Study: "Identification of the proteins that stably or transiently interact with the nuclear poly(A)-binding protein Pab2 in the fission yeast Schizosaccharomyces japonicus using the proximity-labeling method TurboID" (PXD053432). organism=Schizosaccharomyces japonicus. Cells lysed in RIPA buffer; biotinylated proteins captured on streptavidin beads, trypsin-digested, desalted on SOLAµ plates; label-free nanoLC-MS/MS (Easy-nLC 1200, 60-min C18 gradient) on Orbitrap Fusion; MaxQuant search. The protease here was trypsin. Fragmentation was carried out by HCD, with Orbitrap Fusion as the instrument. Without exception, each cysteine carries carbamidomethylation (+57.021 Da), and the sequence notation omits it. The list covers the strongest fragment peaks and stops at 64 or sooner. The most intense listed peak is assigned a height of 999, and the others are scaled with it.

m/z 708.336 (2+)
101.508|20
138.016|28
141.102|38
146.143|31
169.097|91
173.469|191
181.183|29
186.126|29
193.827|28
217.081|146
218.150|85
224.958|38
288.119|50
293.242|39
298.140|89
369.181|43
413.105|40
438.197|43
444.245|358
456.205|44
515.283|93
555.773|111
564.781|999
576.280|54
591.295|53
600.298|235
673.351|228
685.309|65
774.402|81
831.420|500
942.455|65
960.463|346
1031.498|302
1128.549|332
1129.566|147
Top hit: TDAPAEGTSAAPEAK - 0.99
Modified residues: none; Formula: C58H94N16O25; Calculated monoisotopic mass: 1414.6576 Da; Intensity explained: 85%; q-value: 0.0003; Protein match: Ataxin-2 (ath1, B6K0C3); Residues: 390-404; Protein's organism: Schizosaccharomyces japonicus; Measured neutral mass: 1414.657 Da
Peak identities: 141.102 is int(AP-CO), 169.097 is int(AP), 217.081 is b2, 218.150 is y2, 288.119 is b3, 298.140 is int(PAE), 438.197 is b5-H2O, 444.245 is y4, 456.205 is b5, 515.283 is y5, 555.773 is y12-H2O²⁺, 564.781 is y12²⁺, 591.295 is y13-H2O²⁺, 600.298 is y13²⁺, 673.351 is y7, 774.402 is y8, 831.420 is y9, 942.455 is y10-H2O, 960.463 is y10, 1031.498 is y11, 1128.549 is y12